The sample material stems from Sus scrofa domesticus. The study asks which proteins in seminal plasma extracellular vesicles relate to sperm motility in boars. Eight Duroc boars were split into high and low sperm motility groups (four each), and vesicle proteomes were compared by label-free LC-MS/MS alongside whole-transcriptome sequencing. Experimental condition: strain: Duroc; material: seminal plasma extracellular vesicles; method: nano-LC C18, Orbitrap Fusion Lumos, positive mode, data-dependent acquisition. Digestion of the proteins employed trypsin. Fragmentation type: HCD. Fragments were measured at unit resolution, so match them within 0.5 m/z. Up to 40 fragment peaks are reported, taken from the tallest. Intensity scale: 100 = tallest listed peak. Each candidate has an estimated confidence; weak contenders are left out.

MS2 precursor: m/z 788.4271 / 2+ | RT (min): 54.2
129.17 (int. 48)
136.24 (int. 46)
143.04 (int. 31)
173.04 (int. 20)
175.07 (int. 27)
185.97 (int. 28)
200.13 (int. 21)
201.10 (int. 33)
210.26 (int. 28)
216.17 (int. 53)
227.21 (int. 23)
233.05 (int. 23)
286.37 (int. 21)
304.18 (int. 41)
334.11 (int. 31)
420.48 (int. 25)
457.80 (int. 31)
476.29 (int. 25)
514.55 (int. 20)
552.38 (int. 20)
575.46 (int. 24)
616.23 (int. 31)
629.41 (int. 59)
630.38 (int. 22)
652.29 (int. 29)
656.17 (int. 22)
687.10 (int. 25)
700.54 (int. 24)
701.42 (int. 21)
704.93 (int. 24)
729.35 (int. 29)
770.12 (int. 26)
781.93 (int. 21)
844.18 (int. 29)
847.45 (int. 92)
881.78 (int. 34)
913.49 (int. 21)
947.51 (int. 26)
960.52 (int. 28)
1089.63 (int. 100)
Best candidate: SAISKEIFAPLDER
Estimated probability: 0.99
Close rivals: -
Modifications: none
Formula: C70H114N18O23
Bond coverage: 6 of 13
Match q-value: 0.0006
Source protein: Syntaxin-binding protein 6 (STXBP6, A0A4X1SVM1)
Residues: 32-45
Taxon: Sus scrofa
Measured neutral mass: 1574.840 Da
Residues the ladder does not order: S1-K5, F8-A9, P10-D12
Ions assigned: 1089.63: y(9), 847.45: y(7), 629.41: y(5), 304.18: y(2), 616.23: b(6), 729.35: b(7), 960.52: y(8), 175.07: y(1), 947.51: b(9), 700.54: y(6) or y(12)-H2O 2+, 630.38: y(5) M+1